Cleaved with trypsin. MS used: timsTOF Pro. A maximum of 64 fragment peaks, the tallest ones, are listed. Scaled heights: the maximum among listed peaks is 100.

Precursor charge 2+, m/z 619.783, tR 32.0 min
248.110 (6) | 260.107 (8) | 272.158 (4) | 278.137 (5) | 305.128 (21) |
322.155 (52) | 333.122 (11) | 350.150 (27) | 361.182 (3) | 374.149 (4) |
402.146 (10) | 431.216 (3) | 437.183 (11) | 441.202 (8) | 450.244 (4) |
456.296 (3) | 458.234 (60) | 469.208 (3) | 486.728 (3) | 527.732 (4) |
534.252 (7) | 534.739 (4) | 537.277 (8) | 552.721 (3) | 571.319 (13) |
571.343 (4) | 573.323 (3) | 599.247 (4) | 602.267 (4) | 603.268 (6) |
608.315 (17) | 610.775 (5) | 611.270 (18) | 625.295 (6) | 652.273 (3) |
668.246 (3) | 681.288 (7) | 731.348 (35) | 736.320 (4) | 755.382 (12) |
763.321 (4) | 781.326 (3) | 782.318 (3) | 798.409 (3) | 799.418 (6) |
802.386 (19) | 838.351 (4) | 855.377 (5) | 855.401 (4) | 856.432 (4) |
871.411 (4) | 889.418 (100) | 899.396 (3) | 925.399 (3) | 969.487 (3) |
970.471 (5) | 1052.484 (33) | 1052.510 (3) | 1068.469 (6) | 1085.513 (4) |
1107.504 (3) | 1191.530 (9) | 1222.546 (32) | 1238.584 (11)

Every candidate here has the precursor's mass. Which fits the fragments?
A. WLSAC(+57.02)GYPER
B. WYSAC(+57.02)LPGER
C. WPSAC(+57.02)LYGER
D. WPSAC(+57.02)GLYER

B, namely WYSAC(+57.02)LPGER.

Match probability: 99%
Peak annotations:
mz,ion
361.182,y3
458.234,y4
571.319,y5
731.348,y6
802.386,y7
889.418,y8
1052.484,y9
350.150,b2
437.183,b3
668.246,b5
781.326,b6
871.411,y8-H2O
763.321,b6-H2O
322.155,a2
610.775,precursor-H2O(2+)
611.270,precursor-NH3(2+)